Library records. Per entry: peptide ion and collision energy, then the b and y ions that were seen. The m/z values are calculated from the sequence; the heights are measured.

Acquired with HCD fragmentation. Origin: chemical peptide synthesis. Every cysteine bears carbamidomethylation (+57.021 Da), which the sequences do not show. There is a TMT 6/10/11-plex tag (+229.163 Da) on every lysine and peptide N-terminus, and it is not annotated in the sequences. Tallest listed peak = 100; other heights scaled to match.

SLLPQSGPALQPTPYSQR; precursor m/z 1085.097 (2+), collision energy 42
175.119 = 12% = y(1), 303.178 = 3% = y(2), 317.202 = 100% = b(1), 390.210 = 3% = y(3), 430.286 = 87% = b(2), 543.370 = 31% = b(3),
650.326 = 8% = y(5), 768.482 = 2% = b(5), 848.426 = 6% = y(7), 912.535 = 2% = b(7), 976.485 = 1% = y(8), 1257.659 = 1% = y(11),
1314.680 = 2% = y(12), 1401.712 = 1% = y(13), 1626.823 = 1% = y(15)

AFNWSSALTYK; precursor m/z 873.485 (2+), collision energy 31
301.207 = 62% = b(1), 376.276 = 56% = y(1), 448.276 = 42% = b(2), 539.339 = 55% = y(2), 562.319 = 70% = b(3), 640.387 = 72% = y(3),
748.398 = 57% = b(4), 753.471 = 46% = y(4), 824.508 = 37% = y(5), 835.430 = 46% = b(5), 911.540 = 63% = y(6), 922.462 = 30% = b(6),
993.499 = 64% = b(7), 998.572 = 100% = y(7), 1106.583 = 56% = b(8), 1184.651 = 56% = y(8), 1207.631 = 50% = b(9), 1298.694 = 53% = y(9),
1370.694 = 23% = b(10), 1445.763 = 63% = y(10)

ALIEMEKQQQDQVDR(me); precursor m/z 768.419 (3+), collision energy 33
189.135 = 97% = y(1), 301.207 = 27% = b(1), 414.291 = 25% = b(2), 527.375 = 23% = b(3), 531.289 = 58% = y(4), 637.383 = 24% = b(7)^2,
646.315 = 13% = y(5), 656.418 = 18% = b(4), 694.378 = 24% = y(9)^2, 701.412 = 27% = b(8)^2, 758.899 = 16% = y(10)^2, 765.442 = 30% = b(9)^2,
824.420 = 21% = y(11)^2, 829.471 = 18% = b(10)^2, 886.984 = 97% = b(11)^2, 888.941 = 19% = y(12)^2, 916.501 = 13% = b(6), 945.483 = 26% = y(13)^2,
951.014 = 23% = b(12)^2, 1000.548 = 14% = b(13)^2, 1002.025 = 20% = y(14)^2, 1058.061 = 100% = b(14)^2

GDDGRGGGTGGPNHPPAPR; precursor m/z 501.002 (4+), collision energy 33
175.119 = 4% = y(1), 220.634 = 9% = y(4)^2, 269.161 = 41% = y(5)^2, 272.172 = 6% = y(2), 337.690 = 2% = y(6)^2, 343.209 = 4% = y(3),
365.688 = 3% = b(5)^2, 402.219 = 8% = b(2), 440.262 = 65% = y(4), 488.897 = 4% = b(14)^3, 495.587 = 4% = y(16)^3, 500.260 = 1% = y(10)^2,
501.744 = 3% = b(9)^2, 517.246 = 23% = b(3), 530.254 = 6% = b(10)^2, 537.314 = 88% = y(5), 558.765 = 38% = b(11)^2, 574.267 = 1% = b(4),
577.278 = 1% = b(17)^3, 607.292 = 8% = b(12)^2, 607.805 = 5% = y(13)^2, 636.316 = 1% = y(14)^2, 664.313 = 100% = b(13)^2, 674.373 = 3% = y(6),
714.366 = 1% = y(15)^2, 732.843 = 9% = b(14)^2, 788.416 = 2% = y(7), 1116.523 = 2% = b(11), 1327.619 = 3% = b(13)

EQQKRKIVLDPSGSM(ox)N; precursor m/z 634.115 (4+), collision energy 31
133.061 = 23% = y(1), 280.096 = 11% = y(2), 367.128 = 3% = y(3), 424.150 = 1% = y(4), 564.848 = 9% = b(5)^2, 604.399 = 2% = b(9)^3,
608.234 = 10% = y(6), 642.742 = 100% = b(10)^3, 675.093 = 1% = b(11)^3, 704.103 = 6% = b(12)^3, 723.110 = 13% = b(13)^3, 752.121 = 19% = b(14)^3,
801.133 = 7% = b(15)^3, 963.609 = 2% = b(10)^2

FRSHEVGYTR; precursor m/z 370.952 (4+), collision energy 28
175.119 = 9% = y(1), 220.119 = 3% = y(3)^2, 253.148 = 4% = b(4)^3, 267.173 = 1% = b(2)^2, 276.167 = 26% = y(2), 296.163 = 18% = b(5)^3,
298.164 = 1% = y(5)^2, 310.690 = 3% = b(3)^2, 329.185 = 4% = b(6)^3, 348.193 = 3% = b(7)^3, 379.219 = 81% = b(4)^2, 439.230 = 17% = y(3),
443.740 = 100% = b(5)^2, 493.274 = 6% = b(6)^2, 496.251 = 80% = y(4), 521.785 = 24% = b(7)^2, 595.320 = 7% = y(5), 603.317 = 1% = b(8)^2,
620.372 = 1% = b(3)

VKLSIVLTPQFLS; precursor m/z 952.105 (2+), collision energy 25
329.239 = 1% = b(1), 366.202 = 2% = y(3), 549.886 = 7% = b(6)^2, 591.314 = 73% = y(5), 606.428 = 16% = b(7)^2, 656.952 = 72% = b(8)^2,
686.497 = 2% = b(2), 692.361 = 13% = y(6), 769.508 = 56% = b(10)^2, 799.581 = 2% = b(3), 805.445 = 4% = y(7), 843.042 = 99% = b(11)^2,
886.613 = 2% = b(4), 899.584 = 100% = b(12)^2, 904.514 = 3% = y(8), 999.697 = 8% = b(5), 1098.765 = 18% = b(6), 1211.849 = 29% = b(7),
1312.897 = 98% = b(8), 1538.008 = 3% = b(10)

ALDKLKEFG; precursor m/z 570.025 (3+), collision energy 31
301.207 = 10% = b(1), 414.291 = 5% = b(2), 443.792 = 5% = b(4)^2, 500.334 = 4% = b(5)^2, 529.318 = 56% = b(3), 590.379 = 100% = y(6)^2,
647.892 = 14% = y(7)^2, 704.434 = 25% = y(8)^2, 709.408 = 9% = y(4), 822.492 = 7% = y(5)

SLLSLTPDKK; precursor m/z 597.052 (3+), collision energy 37
317.202 = 32% = b(1), 367.270 = 100% = y(2)^2, 376.276 = 19% = y(1), 424.784 = 2% = y(3)^2, 430.286 = 40% = b(2), 473.310 = 60% = y(4)^2,
523.834 = 22% = y(5)^2, 543.370 = 37% = b(3), 580.376 = 12% = y(6)^2, 623.892 = 27% = y(7)^2, 630.402 = 47% = b(4), 680.434 = 20% = y(8)^2,
707.440 = 6% = b(9)^2, 733.534 = 15% = y(2), 736.976 = 14% = y(9)^2, 743.486 = 28% = b(5), 844.534 = 34% = b(6), 848.561 = 6% = y(3),
945.613 = 44% = y(4), 1046.661 = 13% = y(5), 1056.614 = 27% = b(8), 1159.745 = 5% = y(6), 1246.777 = 9% = y(7), 1359.861 = 2% = y(8)

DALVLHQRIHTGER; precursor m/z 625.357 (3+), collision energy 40
175.119 = 94% = y(1), 181.095 = 1% = y(3)^2, 304.162 = 5% = y(2), 345.197 = 33% = b(1), 361.183 = 11% = y(3), 416.234 = 38% = b(2),
434.741 = 4% = y(7)^2, 439.768 = 9% = b(6)^2, 462.231 = 16% = y(4), 498.770 = 6% = y(8)^2, 503.798 = 9% = b(7)^2, 529.318 = 91% = b(3),
567.300 = 9% = y(9)^2, 581.848 = 22% = b(8)^2, 599.290 = 30% = y(5), 623.842 = 7% = y(10)^2, 628.387 = 100% = b(4), 638.390 = 5% = b(9)^2,
673.376 = 6% = y(11)^2, 706.920 = 9% = b(10)^2, 712.374 = 32% = y(6), 729.918 = 6% = y(12)^2, 741.471 = 69% = b(5), 757.444 = 7% = b(11)^2,
765.437 = 39% = y(13)^2, 785.954 = 3% = b(12)^2, 850.476 = 19% = b(13)^2, 878.530 = 7% = b(6), 1006.588 = 5% = b(7)

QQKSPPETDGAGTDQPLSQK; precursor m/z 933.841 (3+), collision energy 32
358.229 = 13% = b(1), 376.276 = 31% = y(1), 401.255 = 22% = y(5)^2, 422.276 = 12% = b(3)^2, 465.285 = 4% = y(6)^2, 465.792 = 40% = b(4)^2,
486.287 = 6% = b(2), 504.334 = 23% = y(2), 514.319 = 5% = b(5)^2, 562.845 = 1% = b(6)^2, 591.366 = 51% = y(3), 627.366 = 31% = b(7)^2,
677.890 = 12% = b(8)^2, 704.450 = 13% = y(4), 735.404 = 92% = b(9)^2, 763.914 = 14% = b(10)^2, 799.433 = 26% = b(11)^2, 801.503 = 100% = y(5),
827.944 = 16% = b(12)^2, 843.545 = 11% = b(3), 878.468 = 11% = b(13)^2, 929.562 = 30% = y(6), 930.577 = 48% = b(4), 935.473 = 16% = y(16)^2,
935.981 = 69% = b(14)^2, 1000.010 = 25% = b(15)^2, 1044.589 = 9% = y(7), 1145.636 = 3% = y(8), 1148.595 = 2% = b(18)^2, 1157.618 = 2% = y(18)^2,
1202.658 = 9% = y(9), 1253.725 = 3% = b(7), 1273.695 = 2% = y(10), 1330.716 = 13% = y(11), 1469.800 = 2% = b(9)

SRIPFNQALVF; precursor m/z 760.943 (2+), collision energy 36
166.086 = 3% = y(1), 265.155 = 4% = y(2), 317.202 = 2% = b(1), 415.758 = 1% = b(5)^2, 472.779 = 7% = b(6)^2, 473.303 = 5% = b(2),
536.809 = 61% = b(7)^2, 572.327 = 100% = b(8)^2, 586.387 = 4% = b(3), 628.869 = 50% = b(9)^2, 678.404 = 9% = b(10)^2, 830.509 = 2% = b(5),
944.552 = 7% = b(6), 1072.610 = 6% = b(7), 1143.647 = 15% = b(8), 1256.731 = 8% = b(9)